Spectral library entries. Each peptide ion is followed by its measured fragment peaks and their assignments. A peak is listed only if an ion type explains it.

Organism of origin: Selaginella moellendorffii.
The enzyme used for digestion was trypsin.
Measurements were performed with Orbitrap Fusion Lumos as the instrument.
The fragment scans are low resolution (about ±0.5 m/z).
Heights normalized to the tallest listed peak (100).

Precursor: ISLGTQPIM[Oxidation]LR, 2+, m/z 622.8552
* {523.0, 23} (y9^2+)
* {566.4, 10} (y10^2+)
* {582.4, 24} (b6-18)
* {583.6, 9} (b6-18 M+1)
* {600.5, 22} (b6)
* {613.8, 100} (parent-18^2+)
* {645.5, 63} (y5)
* {646.5, 18} (y5 M+1)
* {773.6, 49} (y6)
* {774.7, 7} (y6 M+1)
* {792.5, 6} (b8-18)
* {874.7, 12} (y7)
* {931.7, 20} (y8)
* {932.8, 8} (y8 M+1)
Probability correct: 99%

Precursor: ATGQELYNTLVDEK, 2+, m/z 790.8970
* {391.3, 20} (y3)
* {490.4, 23} (y4)
* {600.5, 19} (b6)
* {704.7, 33} (y6)
* {745.5, 22} (b7-18)
* {755.6, 26} (y13^2+)
* {763.6, 21} (b7)
* {782.2, 60} (parent-18^2+)
* {818.6, 54} (y7)
* {819.7, 20} (y7 M+1)
* {981.7, 100} (y8)
* {982.7, 44} (y8 M+1)
* {1074.7, 13} (b10-17)
* {1091.9, 16} (b10)
* {1094.8, 54} (y9)
* {1095.8, 24} (y9 M+1)
* {1173.9, 17} (b11-17)
* {1190.8, 25} (b11)
* {1191.8, 14} (b11 M+1)
* {1223.9, 48} (y10)
* {1224.9, 18} (y10 M+1)
* {1305.9, 18} (b12)
Probability correct: 99%

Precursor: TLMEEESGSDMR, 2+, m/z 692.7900
* {306.3, 14} (y2)
* {475.4, 14} (b4)
* {565.4, 37} (y5)
* {586.0, 96} (y10^2+)
* {652.5, 59} (y6)
* {653.4, 14} (y6 M+1)
* {684.2, 100} (parent-18^2+)
* {733.5, 19} (b6)
* {781.5, 46} (y7)
* {820.5, 18} (b7)
* {910.6, 62} (y8)
* {911.6, 17} (y8 M+1)
* {1039.6, 54} (y9)
* {1040.6, 22} (y9 M+1)
* {1079.6, 22} (b10)
* {1170.7, 70} (y10)
* {1171.7, 32} (y10 M+1)
Probability correct: 99%